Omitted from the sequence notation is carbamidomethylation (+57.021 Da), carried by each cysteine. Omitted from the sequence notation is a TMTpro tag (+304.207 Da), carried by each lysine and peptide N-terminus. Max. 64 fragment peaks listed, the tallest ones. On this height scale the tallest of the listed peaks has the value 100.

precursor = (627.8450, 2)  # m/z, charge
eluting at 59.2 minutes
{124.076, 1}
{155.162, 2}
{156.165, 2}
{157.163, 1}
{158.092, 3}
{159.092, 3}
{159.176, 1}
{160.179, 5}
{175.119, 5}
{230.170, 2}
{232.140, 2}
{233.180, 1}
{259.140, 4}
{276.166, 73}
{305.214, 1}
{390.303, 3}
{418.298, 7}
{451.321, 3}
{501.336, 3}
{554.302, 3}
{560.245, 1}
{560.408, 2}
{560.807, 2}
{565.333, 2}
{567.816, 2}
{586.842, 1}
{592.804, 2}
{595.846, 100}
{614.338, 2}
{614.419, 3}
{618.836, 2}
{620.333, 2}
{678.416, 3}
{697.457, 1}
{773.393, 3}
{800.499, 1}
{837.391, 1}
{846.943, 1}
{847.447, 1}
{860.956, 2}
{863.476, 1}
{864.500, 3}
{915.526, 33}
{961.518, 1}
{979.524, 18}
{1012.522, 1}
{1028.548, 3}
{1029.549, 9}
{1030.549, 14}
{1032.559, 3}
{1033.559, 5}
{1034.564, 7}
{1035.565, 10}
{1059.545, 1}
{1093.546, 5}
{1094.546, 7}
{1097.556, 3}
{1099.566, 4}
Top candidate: LM(ox)IWDTR, probability 0.50; else IM(ox)IWDTR, probability 0.50
Precursor neutral mass: 1253.675 Da
Peak assignments (first sequence): y1-NH3 = 158.092, immonium W = 159.092, y1 = 175.119, y2-NH3 = 259.140, y2 = 276.166, cleaved tag = 305.214, a1 = 390.303, b1 = 418.298, b2-CH4SO = 501.336, y4-NH3 = 560.245, b2 = 565.333, p-CH4SO 2+ = 595.846, b3-CH4SO = 614.419, p-H2O 2+ = 618.836, b3 = 678.416, y6-CH4SO = 773.393, b4-CH4SO = 800.499, y6 = 837.391, b4 = 864.500, b5-CH4SO = 915.526, b5-H2O = 961.518, b5 = 979.524

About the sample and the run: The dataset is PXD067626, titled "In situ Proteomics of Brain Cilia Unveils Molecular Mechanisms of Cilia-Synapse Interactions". The sample was taken from Mus musculus. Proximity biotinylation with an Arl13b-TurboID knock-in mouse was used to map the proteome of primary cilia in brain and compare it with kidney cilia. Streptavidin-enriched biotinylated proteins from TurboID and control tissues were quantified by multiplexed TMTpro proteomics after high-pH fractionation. The sample: extract: streptavidin-enriched biotinylated proteins; fraction: fraction 9. The sample was digested using trypsin. Fragmentation technique: HCD.